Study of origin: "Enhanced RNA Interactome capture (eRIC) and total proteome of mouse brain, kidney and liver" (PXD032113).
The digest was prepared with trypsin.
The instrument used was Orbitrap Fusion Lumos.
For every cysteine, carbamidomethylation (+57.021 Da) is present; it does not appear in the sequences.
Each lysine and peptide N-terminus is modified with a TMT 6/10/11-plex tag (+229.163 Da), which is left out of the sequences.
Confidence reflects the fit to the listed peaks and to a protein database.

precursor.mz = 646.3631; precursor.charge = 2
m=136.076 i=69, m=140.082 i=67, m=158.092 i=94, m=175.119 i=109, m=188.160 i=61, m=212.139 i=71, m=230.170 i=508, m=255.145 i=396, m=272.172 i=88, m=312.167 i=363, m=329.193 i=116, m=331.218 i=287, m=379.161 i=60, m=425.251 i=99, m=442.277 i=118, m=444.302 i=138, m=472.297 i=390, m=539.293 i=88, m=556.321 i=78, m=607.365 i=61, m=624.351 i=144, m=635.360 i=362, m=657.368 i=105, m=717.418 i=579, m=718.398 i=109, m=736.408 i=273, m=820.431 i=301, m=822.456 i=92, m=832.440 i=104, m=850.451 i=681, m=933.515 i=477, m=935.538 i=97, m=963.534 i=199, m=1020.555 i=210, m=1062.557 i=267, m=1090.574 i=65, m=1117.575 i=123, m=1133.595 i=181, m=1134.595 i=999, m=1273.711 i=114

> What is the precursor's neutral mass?
1290.712 Da, obtained as 2 × (m/z − 1.00728).

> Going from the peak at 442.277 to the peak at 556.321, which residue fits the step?
The gap amounts to 114.044; the matching residue is asparagine (N) at residue mass 114.043.

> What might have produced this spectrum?
EIYTNLGPR
Confidence: 0.99

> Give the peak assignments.
immonium Y	136.08
y1-NH3	158.09
y1	175.12
intact tag	230.17
y2-NH3	255.15
y2	272.17
y3-NH3	312.17
y3	329.19
a1	331.22
int(YTN)	379.16
y4-NH3	425.25
y4	442.28
a2	444.30
b2	472.30
y5-NH3	539.29
y5	556.32
a3	607.37
b3	635.36
y6	657.37
b4-H2O	718.40
b4	736.41
y7	820.43
a5	822.46
b5-H2O	832.44
b5	850.45
y8	933.52
a6	935.54
b6	963.53
b7	1020.56

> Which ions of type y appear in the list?
y1, y2, y3, y4, y5, y6, y7 and y8.